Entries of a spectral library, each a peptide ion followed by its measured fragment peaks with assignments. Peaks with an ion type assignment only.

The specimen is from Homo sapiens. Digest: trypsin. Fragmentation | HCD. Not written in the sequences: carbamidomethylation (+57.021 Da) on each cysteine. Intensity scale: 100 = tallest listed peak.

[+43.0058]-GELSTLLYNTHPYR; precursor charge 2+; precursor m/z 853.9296
175.119 19 y1
201.124 16 internal-LS
215.139 10 internal-TL
230.077 46 b2
315.166 24 a3
343.161 56 b3
412.182 18 b4-H2O
430.193 12 b4
435.235 57 y3
513.230 35 b5-H2O
572.296 18 y4
626.315 41 b6-H2O
644.330 10 b6
673.342 17 y5
787.386 40 y6
845.418 16 precursor-NH3(2+)
950.448 91 y7
1046.505 10 y8-NH3
1063.530 100 y8
1176.613 43 y9
1277.662 37 y10
1364.697 59 y11
Chance of being right: 99%